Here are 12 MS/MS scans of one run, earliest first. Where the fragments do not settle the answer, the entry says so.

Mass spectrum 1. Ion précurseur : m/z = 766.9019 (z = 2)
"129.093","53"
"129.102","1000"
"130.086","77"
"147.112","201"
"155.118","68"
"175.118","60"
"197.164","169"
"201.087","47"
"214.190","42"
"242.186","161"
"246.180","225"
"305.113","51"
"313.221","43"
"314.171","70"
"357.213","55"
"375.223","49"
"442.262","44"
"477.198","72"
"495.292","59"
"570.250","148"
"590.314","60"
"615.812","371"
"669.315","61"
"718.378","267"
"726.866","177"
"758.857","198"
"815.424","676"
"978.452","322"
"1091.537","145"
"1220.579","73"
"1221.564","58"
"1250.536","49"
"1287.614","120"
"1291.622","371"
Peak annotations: 129.10 [y1-H2O], 130.09 [y1-NH3], 147.11 [y1], 201.09 [internal-AE], 214.19 [a2], 242.19 [b2], 246.18 [y2], 313.22 [b3], 314.17 [internal-IAE], 357.21 [y3-H2O], 375.22 [y3], 442.26 [b4], 477.20 [internal-AELM(+31.99)], 590.31 [y6], 718.38 [b6], 815.42 [b7], 978.45 [y10], 1091.54 [y11], 1220.58 [y12], 1287.61 [b13], 1291.62 [y13]
Interpretation: KIAELM(+31.99)PGASGAEVK
Chance of being right: 90%

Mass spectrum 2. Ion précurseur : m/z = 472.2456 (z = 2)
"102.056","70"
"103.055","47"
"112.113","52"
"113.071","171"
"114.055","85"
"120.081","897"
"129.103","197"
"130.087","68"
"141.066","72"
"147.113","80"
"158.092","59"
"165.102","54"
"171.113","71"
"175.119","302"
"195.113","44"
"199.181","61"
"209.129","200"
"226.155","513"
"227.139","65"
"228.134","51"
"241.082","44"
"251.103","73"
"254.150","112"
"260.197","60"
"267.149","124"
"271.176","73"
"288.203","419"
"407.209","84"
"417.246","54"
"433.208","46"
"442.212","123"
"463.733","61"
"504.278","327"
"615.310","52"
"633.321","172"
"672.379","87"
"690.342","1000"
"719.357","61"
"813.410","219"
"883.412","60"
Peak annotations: 102.06 [imm. E], 113.07 [a1], 141.07 [b1], 158.09 [y1-NH3], 171.11 [internal-LG], 175.12 [y1], 226.16 [a2], 254.15 [b2], 271.18 [y2-NH3], 288.20 [y2], 417.25 [y3], 463.73 [parent-NH3(2+)], 504.28 [y4], 615.31 [y5-H2O], 633.32 [y5], 690.34 [y6]
Interpretation: (+26.02)-NLGESEIR
Chance of being right: 90%

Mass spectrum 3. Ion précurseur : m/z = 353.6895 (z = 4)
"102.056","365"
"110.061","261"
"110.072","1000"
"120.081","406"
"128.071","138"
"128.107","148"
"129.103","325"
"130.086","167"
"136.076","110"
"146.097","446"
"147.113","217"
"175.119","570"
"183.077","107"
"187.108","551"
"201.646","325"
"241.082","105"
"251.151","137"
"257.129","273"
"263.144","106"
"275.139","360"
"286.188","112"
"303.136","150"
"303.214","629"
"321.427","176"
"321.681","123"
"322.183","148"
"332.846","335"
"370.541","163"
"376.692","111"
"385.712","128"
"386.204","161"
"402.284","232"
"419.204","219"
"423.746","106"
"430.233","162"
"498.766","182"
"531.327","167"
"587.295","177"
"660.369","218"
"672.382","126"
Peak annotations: 102.06 [imm. E], 110.07 [imm. H], 120.08 [imm. F], 128.07 [a1], 175.12 [y1], 201.65 [y3(2+)], 251.15 [internal-LH], 275.14 [a2], 286.19 [y2-NH3], 303.14 [b2], 303.21 [y2], 321.68 [y5-H2O(2+)], 332.85 [y8(3+)], 370.54 [y9(3+)], 376.69 [b6(2+)], 385.71 [y6-H2O(2+)], 386.20 [y6-NH3(2+)], 402.28 [y3], 430.23 [y7(2+)], 498.77 [y8(2+)], 531.33 [y4], 660.37 [y5]
Interpretation: (+26.02)-EFLHAQEEVKR
Chance of being right: 85%

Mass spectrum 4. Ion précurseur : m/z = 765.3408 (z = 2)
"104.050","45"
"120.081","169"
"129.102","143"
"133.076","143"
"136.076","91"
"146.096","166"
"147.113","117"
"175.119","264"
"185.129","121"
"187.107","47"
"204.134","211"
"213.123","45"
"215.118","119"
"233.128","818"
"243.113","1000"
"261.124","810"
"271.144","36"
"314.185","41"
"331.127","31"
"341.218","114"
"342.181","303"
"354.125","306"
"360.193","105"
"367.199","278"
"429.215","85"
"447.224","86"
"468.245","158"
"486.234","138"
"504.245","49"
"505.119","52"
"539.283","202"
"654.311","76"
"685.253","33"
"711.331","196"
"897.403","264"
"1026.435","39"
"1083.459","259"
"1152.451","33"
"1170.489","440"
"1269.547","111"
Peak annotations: 120.08 [imm. F], 129.10 [y1-H2O], 136.08 [imm. Y], 146.10 [a1], 147.11 [y1], 187.11 [y2-NH3], 204.13 [y2], 233.13 [a2], 243.11 [b2-H2O], 261.12 [b2], 331.13 [internal-SGEG], 342.18 [b3-H2O], 360.19 [b3], 367.20 [y3], 429.22 [b4-H2O], 447.22 [b4], 468.25 [y4], 486.23 [b5-H2O], 504.25 [b5], 539.28 [y5], 654.31 [y6], 711.33 [y7], 897.40 [y9], 1026.44 [y10], 1083.46 [y11], 1170.49 [y12]
Interpretation: (+26.02)-FSVSGEGEGDATYGK
Chance of being right: 80%

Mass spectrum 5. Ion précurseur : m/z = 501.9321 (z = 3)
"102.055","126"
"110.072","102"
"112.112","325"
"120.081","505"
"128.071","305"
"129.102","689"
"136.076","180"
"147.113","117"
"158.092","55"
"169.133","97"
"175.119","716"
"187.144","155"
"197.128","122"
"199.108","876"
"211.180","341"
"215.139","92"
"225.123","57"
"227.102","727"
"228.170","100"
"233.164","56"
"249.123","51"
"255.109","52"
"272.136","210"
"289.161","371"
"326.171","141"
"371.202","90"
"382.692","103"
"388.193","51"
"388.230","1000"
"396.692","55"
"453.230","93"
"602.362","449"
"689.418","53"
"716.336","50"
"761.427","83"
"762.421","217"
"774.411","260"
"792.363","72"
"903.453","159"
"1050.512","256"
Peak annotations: 102.06 [imm. E], 120.08 [imm. F], 158.09 [y1-NH3], 175.12 [y1], 187.14 [internal-TL-CO], 197.13 [internal-TL-H2O], 199.11 [a2], 215.14 [internal-TL], 227.10 [b2], 228.17 [internal-VK], 272.14 [y2-NH3], 289.16 [y2], 326.17 [b3], 371.20 [y3-NH3], 388.23 [y3], 602.36 [y5], 774.41 [y7], 903.45 [y8], 1050.51 [y9]
Interpretation: (+26.02)-AEVKFEGDTLVNR
Chance of being right: 90%

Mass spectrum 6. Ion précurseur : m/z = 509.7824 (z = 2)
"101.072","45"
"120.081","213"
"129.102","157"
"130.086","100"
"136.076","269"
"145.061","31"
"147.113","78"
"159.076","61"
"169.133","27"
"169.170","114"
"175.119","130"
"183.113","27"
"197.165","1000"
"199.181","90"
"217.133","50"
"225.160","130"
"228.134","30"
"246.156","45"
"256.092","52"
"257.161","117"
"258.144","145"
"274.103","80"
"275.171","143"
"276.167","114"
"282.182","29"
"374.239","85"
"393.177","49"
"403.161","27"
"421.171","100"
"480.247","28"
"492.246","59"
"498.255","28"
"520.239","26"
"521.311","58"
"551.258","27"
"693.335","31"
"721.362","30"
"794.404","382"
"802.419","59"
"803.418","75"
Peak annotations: 101.07 [imm. Q], 120.08 [imm. F], 129.10 [y1-H2O], 130.09 [y1-NH3], 145.06 [internal-GS], 147.11 [y1], 197.17 [a2], 225.16 [b2], 228.13 [internal-VQ], 256.09 [internal-GSE-H2O], 257.16 [y2-H2O], 258.14 [y2-NH3], 274.10 [internal-GSE], 275.17 [y2], 282.18 [b3], 374.24 [y3], 421.17 [internal-GSEF], 480.25 [b5-H2O], 498.26 [b5], 521.31 [y4], 794.40 [y7]
Interpretation: (+26.02)-VVGSEFVQK
Chance of being right: 85%

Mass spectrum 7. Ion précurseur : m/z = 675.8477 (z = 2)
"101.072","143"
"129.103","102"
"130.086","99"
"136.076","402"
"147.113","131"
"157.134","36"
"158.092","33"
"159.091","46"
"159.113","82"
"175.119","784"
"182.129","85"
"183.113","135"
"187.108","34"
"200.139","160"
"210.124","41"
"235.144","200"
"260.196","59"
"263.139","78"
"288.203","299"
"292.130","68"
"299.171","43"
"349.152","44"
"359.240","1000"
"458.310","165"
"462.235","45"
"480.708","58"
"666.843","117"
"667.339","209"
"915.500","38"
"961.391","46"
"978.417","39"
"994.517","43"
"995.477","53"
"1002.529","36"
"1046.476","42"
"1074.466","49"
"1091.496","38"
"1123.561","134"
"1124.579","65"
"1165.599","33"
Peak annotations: 101.07 [a1], 129.10 [y1-H2O], 130.09 [y1-NH3], 147.11 [y1], 200.14 [a2], 210.12 [b2-H2O], 260.20 [y2], 666.84 [parent-H2O(2+)], 667.34 [parent-NH3(2+)], 961.39 [b8-NH3], 978.42 [b8], 994.52 [y8], 1074.47 [b9-NH3], 1091.50 [b9], 1123.56 [y9]
Interpretation: QVEDDIQQLLK with a sodium ion in place of a proton (+21.982 Da); the site is not settled
Chance of being right: 90%

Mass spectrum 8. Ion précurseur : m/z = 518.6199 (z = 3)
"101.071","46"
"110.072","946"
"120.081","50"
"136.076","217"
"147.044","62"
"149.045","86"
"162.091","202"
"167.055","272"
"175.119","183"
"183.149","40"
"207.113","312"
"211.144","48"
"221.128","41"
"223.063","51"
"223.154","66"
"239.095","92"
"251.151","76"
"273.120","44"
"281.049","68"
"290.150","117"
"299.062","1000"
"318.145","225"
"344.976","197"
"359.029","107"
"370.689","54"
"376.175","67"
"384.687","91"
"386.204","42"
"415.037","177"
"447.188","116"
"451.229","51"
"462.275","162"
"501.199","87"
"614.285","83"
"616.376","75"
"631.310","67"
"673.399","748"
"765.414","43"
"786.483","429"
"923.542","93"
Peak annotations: 101.07 [imm. Q], 110.07 [imm. H], 136.08 [imm. Y], 162.09 [a1], 175.12 [y1], 223.15 [internal-LH-CO], 251.15 [internal-LH], 273.12 [internal-GSQ], 290.15 [a2], 318.15 [b2], 376.18 [b6-NH3(2+)], 384.69 [b6(2+)], 386.20 [internal-LGSQ], 447.19 [b3], 451.23 [internal-EALH], 462.28 [y8(2+)], 501.20 [b4-NH3], 614.29 [b5-NH3], 616.38 [y5], 631.31 [b5], 673.40 [y6], 786.48 [y7], 923.54 [y8]
Interpretation: (+26.02)-YQEALHLGSQLLR
Chance of being right: 80%

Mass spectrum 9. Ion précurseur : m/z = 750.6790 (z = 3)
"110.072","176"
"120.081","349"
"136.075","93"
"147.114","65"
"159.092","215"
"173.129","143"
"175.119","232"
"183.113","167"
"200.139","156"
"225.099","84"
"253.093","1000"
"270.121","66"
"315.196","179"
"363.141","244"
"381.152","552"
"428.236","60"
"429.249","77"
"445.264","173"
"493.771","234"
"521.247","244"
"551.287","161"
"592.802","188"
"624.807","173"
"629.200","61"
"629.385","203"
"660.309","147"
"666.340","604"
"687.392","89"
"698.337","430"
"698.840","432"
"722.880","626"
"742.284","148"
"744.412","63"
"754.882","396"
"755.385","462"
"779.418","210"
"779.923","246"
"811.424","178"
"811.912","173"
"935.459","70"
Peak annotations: 110.07 [imm. H], 120.08 [imm. F], 175.12 [y1], 225.10 [a2], 253.09 [b2], 315.20 [y6(2+)], 363.14 [b3-H2O], 381.15 [b3], 428.24 [y4-NH3], 429.25 [y8(2+)], 445.26 [y4], 493.77 [y9(2+)], 551.29 [y10(2+)], 592.80 [y11-CH4SO(2+)], 624.81 [y11(2+)], 629.20 [b5], 629.39 [y6], 666.34 [y12-CH4SO(2+)], 698.34 [y12(2+)], 698.84 [y12(2+)+i], 722.88 [y13-CH4SO(2+)], 742.28 [b6], 744.41 [y7], 754.88 [y13(2+)], 755.39 [y13(2+)+i], 811.42 [y14(2+)]
Interpretation: DHQPC(+47.98)IIFM(+15.99)DEIDAIGGRR
Chance of being right: 90%

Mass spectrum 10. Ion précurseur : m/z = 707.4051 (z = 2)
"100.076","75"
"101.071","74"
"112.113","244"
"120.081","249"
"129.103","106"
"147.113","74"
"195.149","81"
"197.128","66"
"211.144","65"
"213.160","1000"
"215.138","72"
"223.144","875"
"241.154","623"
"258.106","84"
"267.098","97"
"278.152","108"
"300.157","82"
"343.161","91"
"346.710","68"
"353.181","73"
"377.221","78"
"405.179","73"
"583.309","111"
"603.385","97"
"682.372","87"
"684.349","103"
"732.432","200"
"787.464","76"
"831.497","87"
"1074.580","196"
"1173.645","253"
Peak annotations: 112.11 [a1], 129.10 [y1-H2O], 147.11 [y1], 213.16 [a2], 223.14 [b2-H2O], 241.15 [b2], 278.15 [y2], 343.16 [internal-VNE], 377.22 [y3], 583.31 [b5], 603.39 [y5], 682.37 [b6], 732.43 [y6], 831.50 [y7], 1074.58 [y9], 1173.65 [y10]
Interpretation: (+26.02)-ITVNEVELLVMK
Chance of being right: 85%

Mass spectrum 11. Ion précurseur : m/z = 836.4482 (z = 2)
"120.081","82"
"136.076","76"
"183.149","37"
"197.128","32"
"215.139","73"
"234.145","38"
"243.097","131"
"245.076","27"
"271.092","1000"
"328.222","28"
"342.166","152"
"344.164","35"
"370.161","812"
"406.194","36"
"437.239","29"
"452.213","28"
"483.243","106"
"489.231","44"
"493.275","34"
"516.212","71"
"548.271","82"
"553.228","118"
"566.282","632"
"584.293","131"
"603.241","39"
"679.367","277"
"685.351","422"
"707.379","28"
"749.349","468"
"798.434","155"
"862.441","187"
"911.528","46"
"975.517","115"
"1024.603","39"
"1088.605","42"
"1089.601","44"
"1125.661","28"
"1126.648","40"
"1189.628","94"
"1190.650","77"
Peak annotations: 197.13 [internal-PV], 215.14 [internal-LT], 234.15 [y2], 243.10 [a2], 271.09 [b2], 328.22 [internal-LTL], 342.17 [a3], 344.16 [internal-PVM(+15.99)], 370.16 [b3], 406.19 [y4], 483.24 [b4], 489.23 [y5-CH4SO], 516.21 [internal-PVM(+15.99)GD], 553.23 [y5], 566.28 [b5-H2O], 584.29 [b5], 603.24 [internal-PVM(+15.99)GDS], 679.37 [b6-H2O], 685.35 [y7-CH4SO], 749.35 [y7], 798.43 [y8-CH4SO], 862.44 [y8], 975.52 [y9], 1024.60 [y10-CH4SO], 1088.61 [y10], 1089.60 [y10+i]
Interpretation: (+26.02)-EDVLTLLLPVM(+15.99)GDSK
Chance of being right: 90%

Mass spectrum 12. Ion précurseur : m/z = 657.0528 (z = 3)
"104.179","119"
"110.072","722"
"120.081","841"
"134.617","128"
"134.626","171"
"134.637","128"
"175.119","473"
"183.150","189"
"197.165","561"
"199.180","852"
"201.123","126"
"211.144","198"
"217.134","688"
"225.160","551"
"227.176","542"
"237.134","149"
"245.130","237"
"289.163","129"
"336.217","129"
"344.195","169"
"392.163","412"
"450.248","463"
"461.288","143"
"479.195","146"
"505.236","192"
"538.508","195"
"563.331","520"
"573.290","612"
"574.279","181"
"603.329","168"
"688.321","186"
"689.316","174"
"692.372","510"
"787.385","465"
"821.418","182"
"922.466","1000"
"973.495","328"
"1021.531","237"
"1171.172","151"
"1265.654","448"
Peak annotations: 110.07 [imm. H], 120.08 [imm. F], 175.12 [y1], 197.17 [a2], 225.16 [b2], 289.16 [y2], 336.22 [b6(2+)], 461.29 [b4], 573.29 [y4], 688.32 [y5], 787.39 [y6], 973.50 [y8]
Interpretation: (+26.02)-VVVHPLVLLSVVDHFNR
Chance of being right: 90%

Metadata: The sample material stems from Homo sapiens. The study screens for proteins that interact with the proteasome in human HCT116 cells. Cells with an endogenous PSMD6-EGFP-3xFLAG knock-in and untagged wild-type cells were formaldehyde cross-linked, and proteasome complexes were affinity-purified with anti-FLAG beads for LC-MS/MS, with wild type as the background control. Sample conditions: strain: HCT116; material: cells; genotype: PSMD6-EGFP-3xFLAG knock-in (homozygous); treatment: formaldehyde cross-linking 0.2%; extract: anti-FLAG pull-down, FLAG peptide elution. For digestion, trypsin was used. Which instrument and fragmentation? Q Exactive and HCD.